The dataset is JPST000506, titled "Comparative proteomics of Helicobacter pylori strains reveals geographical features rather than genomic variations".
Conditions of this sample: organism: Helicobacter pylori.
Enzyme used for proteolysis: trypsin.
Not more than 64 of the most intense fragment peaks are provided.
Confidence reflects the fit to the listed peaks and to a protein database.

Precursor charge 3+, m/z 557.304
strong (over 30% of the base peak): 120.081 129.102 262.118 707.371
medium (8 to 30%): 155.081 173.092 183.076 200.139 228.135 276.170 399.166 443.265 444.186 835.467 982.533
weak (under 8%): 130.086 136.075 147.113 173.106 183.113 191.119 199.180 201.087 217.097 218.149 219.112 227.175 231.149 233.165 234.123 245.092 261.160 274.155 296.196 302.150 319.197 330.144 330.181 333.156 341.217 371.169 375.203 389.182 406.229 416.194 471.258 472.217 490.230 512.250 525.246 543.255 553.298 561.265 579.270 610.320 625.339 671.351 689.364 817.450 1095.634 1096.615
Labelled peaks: 147.113 [y1 +K]; 218.149 [y2 +A]; 319.197 [y3 +T]; 406.229 [y4 +S]; 553.298 [y5 +F]; 610.320 [y6 +G]; 707.371 [y7 +P]; 835.467 [y8 +K]; 982.533 [y9 +F]; 201.087 [b2 +EA]; 129.102 [y1-H2O]; 130.086 [y1-NH3]; 200.139 [y2-H2O]; 689.364 [y7-H2O]; 817.450 [y8-H2O]; 183.076 [b2-H2O]; 330.144 [b3-H2O]; 444.186 [b4-H2O]; 173.092 [a2]; 155.081 [internal-PG]; 191.119 [internal-AF-CO]; 199.180 [internal-LI-CO]; 219.112 [internal-AF]; 227.175 [internal-LI]; 228.135 [internal-NL]; 233.165 [internal-IF-CO]; 234.123 [internal-FN-CO]; 261.160 [internal-IF]; 262.118 [internal-FN]; 276.170 [internal-FK]; 302.150 [internal-PGF]; 333.156 [internal-AFN]; 341.217 [internal-NLI]; 375.203 [internal-FNL]; 389.182 [internal-PGFS]; 490.230 [internal-PGFST]; 561.265 [internal-PGFSTA]; 120.081 [F immonium]
Suggested sequence: EAFNLIFKPGFSTAK
Match confidence: secure, 99%
PTMs: none; Bond coverage: 10 of 14; From protein: Sensor histidine kinase CheAY (cheAY, O25153); Location: 457-471; Stretches of unproven order: E1-A2, F3-I6